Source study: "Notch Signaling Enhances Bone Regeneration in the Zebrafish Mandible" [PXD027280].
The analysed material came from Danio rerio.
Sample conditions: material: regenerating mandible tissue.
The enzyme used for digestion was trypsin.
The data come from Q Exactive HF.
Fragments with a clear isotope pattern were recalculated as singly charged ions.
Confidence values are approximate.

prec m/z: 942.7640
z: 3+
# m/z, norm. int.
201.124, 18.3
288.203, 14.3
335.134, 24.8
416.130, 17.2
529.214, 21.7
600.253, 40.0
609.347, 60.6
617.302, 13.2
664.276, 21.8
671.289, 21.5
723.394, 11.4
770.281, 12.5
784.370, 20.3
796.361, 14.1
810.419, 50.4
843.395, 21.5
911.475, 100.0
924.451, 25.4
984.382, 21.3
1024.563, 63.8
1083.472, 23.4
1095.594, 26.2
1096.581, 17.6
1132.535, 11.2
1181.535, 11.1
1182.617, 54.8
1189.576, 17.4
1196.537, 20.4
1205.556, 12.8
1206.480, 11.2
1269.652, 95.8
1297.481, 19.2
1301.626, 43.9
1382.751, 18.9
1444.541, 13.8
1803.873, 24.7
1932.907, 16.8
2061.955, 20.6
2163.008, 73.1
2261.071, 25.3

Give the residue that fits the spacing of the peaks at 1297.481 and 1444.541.
With a residue mass of 147.068, phenylalanine (F) matches the gap of 147.060.

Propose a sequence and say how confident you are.
LSGC[Carbamidomethyl]M[Oxidation]VTEEGC[Carbamidomethyl]GFLSSALTSNPSHLR
Estimated probability: 99%

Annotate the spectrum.
288.20 is y2 | 609.35 is y5 | 723.39 is y6 | 810.42 is y7 | 911.48 is y8 | 1024.56 is y9 | 1095.59 is y10 | 1182.62 is y11 | 1269.65 is y12 | 1382.75 is y13 | 1803.87 is y17 | 1932.91 is y18 | 2061.96 is y19 | 2163.01 is y20 | 201.12 is b2 | 664.28 is b6 | 1297.48 is b12 | 1444.54 is b13 | 1196.54 is y22-NH3^2

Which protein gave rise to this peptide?
Uncharacterized protein isoform X1 (LOC110438442, A0AC58JCG3), residues 1093 to 1118; number of other genes with the same peptide: 149.

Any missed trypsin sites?
No site was missed.

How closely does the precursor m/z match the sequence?
Theoretical m/z = 942.7667, thus error = -2.9 ppm.

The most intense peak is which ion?
At m/z 911.475: y8, corresponding to the last 8 residues (TSNPSHLR), charge 1+.